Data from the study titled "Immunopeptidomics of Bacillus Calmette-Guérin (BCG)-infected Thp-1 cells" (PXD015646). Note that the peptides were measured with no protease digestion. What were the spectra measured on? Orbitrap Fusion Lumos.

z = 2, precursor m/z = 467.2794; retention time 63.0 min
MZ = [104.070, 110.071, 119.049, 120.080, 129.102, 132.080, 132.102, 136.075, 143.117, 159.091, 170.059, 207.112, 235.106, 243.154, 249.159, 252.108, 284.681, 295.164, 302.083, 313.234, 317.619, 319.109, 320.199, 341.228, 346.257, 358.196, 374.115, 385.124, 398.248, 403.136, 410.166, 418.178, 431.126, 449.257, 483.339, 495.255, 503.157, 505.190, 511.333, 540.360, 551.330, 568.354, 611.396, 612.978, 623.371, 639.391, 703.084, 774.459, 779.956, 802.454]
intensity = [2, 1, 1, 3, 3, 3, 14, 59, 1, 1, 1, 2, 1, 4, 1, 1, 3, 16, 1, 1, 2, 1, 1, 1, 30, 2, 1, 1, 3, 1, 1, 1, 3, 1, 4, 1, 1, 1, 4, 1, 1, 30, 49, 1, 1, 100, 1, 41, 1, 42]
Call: RAIGIGAYL
Certainty: 99%
PTMs: none | Formula: C43H72N12O11 | Calculated monoisotopic mass: 932.5444 Da | Precursor error: -0.1 ppm | Share of listed intensity explained: 83% | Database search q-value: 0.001 | Observed mass: 932.544 Da
Annotation: 132.102 y1 | 136.075 immonium Y | 207.112 internal AY-CO | 235.106 internal AY | 284.681 b6^2 | 295.164 y2 | 313.234 a3 | 320.199 b7^2 | 341.228 b3 | 398.248 b4 | 483.339 a5 | 511.333 b5 | 540.360 a6 | 551.330 b6-NH3 | 568.354 b6 | 611.396 a7 | 639.391 b7 | 774.459 a8 | 802.454 b8